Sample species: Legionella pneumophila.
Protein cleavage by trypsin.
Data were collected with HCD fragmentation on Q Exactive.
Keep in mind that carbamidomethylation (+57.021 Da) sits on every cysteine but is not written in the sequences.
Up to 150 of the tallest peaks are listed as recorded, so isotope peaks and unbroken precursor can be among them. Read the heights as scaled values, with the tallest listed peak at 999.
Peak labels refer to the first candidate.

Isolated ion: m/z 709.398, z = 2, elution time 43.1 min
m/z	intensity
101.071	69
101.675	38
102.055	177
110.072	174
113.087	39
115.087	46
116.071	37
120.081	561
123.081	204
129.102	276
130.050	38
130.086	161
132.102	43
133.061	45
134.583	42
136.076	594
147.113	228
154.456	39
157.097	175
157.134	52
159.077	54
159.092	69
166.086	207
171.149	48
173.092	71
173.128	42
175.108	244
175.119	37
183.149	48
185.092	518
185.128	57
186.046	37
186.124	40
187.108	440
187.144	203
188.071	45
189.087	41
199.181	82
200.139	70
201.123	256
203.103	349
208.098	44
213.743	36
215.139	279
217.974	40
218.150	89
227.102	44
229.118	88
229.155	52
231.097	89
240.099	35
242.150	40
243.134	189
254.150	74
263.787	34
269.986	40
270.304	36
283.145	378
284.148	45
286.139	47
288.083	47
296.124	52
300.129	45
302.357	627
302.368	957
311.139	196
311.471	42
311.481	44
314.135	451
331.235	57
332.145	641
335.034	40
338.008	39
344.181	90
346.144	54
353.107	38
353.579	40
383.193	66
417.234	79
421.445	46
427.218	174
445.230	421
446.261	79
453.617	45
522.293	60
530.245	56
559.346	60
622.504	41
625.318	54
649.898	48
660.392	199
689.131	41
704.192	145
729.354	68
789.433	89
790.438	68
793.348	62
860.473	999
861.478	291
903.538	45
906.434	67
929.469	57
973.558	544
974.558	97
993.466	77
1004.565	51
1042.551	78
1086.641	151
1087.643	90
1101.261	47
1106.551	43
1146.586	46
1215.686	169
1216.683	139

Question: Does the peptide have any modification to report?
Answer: No, none to report.

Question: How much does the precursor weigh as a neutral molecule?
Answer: 1416.781 Da. Working: subtract the proton mass 1.00728 from the m/z, then multiply by 2.

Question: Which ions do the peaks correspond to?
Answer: 147.11 y1 +K, 218.15 y2 +A, 331.24 y3 +L, 446.26 y4 +D, 559.35 y5 +L, 660.39 y6 +T, 789.43 y7 +E, 860.47 y8 +A, 973.56 y9 +I, 1086.64 y10 +L, 1215.69 y11 +E, 203.10 b2 +TT, 332.15 b3 +E, 445.23 b4 +L, 129.10 y1-H2O, 130.09 y1-NH3, 200.14 y2-H2O, 201.12 y2-NH3, 185.09 b2-H2O, 314.14 b3-H2O, 427.22 b4-H2O, 175.11 a2, 417.23 a4, 344.18 internal TEL, 102.06 immonium E, 790.44 y7+i, 861.48 y8+i, 974.56 y9+i, 1087.64 y10+i, 1216.68 y11+i

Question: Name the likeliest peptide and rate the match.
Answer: TTELIAETLDLAK
Estimated confidence: fairly high, 90%
Lower-ranked matches: none